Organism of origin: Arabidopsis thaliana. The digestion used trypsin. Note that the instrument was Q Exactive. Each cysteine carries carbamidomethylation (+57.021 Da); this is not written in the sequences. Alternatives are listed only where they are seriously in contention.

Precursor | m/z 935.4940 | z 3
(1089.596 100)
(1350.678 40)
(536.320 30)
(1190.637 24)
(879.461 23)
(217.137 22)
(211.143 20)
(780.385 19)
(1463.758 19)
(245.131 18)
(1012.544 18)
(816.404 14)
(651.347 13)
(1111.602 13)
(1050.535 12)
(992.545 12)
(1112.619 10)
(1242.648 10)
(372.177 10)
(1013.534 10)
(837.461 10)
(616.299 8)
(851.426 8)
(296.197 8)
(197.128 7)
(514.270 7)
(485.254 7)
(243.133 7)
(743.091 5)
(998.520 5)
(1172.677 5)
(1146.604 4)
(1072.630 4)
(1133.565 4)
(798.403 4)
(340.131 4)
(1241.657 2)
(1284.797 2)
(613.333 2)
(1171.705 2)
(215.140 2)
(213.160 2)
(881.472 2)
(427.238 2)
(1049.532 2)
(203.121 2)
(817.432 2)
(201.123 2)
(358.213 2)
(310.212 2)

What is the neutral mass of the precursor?
2803.460 Da, found by subtracting 1.00728 from the m/z and multiplying the difference by 3.

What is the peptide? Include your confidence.
MLLEEISPVVMVLCTPLVEDTFLR
Estimated confidence: 0.99
Other candidates: -

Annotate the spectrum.
197.13 internal-PV; 201.12 internal-IS; 211.14 internal-PL; 213.16 internal-VL; 215.14 internal-LE-CO; 217.14 a(2); 243.13 internal-LE; 245.13 b(2); 296.20 internal-PVV; 310.21 internal-PLV; 358.21 b(3); 372.18 internal-LEE; 427.24 internal-PVVM; 536.32 y(4); 616.30 b(5); 651.35 y(5); 780.39 y(6); 798.40 b(7)-H2O; 816.40 b(7); 879.46 y(7); 992.55 y(8); 1012.54 b(9); 1089.60 y(9); 1111.60 b(10); 1190.64 y(10); 1242.65 b(11); 1350.68 y(11); 1463.76 y(12)

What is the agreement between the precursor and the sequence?
Referenced to the computed m/z of 935.4931, the error is +1.0 ppm.

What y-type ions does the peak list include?
y4, y5, y6, y7, y8, y9, y10, y11 and y12.

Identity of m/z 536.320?
The ion observed at m/z 536.320 is y(4). It represents the last 4 residues (TFLR), charge 1+.

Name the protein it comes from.
Tetratricopeptide repeat (TPR)-like superfamily protein (TRAPPC8, F4KCR0), residues 12 to 35; it is shared, with other genes numbering 4.